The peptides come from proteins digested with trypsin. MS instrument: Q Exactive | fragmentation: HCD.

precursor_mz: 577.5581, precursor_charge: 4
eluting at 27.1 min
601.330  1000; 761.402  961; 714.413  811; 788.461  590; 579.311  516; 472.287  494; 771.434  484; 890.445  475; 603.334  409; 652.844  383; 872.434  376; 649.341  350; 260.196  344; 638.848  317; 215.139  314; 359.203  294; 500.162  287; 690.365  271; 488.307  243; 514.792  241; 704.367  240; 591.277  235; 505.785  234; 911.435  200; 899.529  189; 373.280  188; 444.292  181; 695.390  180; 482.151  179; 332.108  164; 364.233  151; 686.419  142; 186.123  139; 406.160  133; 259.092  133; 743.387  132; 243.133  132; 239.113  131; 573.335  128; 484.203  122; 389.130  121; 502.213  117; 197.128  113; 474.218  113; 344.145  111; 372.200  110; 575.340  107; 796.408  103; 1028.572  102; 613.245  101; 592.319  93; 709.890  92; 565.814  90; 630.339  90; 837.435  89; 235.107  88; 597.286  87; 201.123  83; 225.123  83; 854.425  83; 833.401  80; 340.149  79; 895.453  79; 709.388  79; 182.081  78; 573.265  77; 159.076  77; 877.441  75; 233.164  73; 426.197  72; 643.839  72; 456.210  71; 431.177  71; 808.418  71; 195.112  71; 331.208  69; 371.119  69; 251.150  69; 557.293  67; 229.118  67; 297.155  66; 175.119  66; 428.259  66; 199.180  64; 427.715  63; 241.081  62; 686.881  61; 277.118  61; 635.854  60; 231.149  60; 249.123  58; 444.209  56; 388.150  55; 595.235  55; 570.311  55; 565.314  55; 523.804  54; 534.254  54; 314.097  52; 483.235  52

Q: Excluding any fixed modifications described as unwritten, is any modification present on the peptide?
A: No, nothing to report.

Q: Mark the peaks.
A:
ion	m/z
b5	601.330
y7	761.402
b6	714.413
b10 2+	579.311
b4	472.287
b7	771.434
y8	890.445
y5	603.334
b11 2+	652.844
y8-H2O	872.434
y2	260.196
internal TI	215.139
b3	359.203
y4	488.307
b9 2+	514.792
b9-H2O 2+	505.785
b8	899.529
y3	373.280
a4	444.292
internal TDD	332.108
a6	686.419
internal GK	186.123
internal EEF	406.160
internal EE	259.092
y7-H2O	743.387
internal IE	243.133
a5	573.335
internal GTDD	389.130
internal TI-H2O	197.128
internal DDL	344.145
y7-H2O 2+	372.200
b9	1028.572
b12 2+ M+1	709.890
internal DL-CO	201.123
internal IE-H2O	225.123
b12 2+	709.388
internal GT	159.076
b11-H2O 2+	643.839
a3	331.208
internal DL	229.118
internal EE-H2O	241.081
internal EF	277.118
internal EF-CO	249.123
internal GKEE	444.209
internal EEF-H2O	388.150
b10-H2O 2+	570.311
internal KEEF	534.254
internal TDD-H2O	314.097

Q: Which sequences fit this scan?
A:
1. RTTIEIGKEEFLEGTDDLLK (99%)

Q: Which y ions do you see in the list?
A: y2, y3, y4, y5, y7 and y8.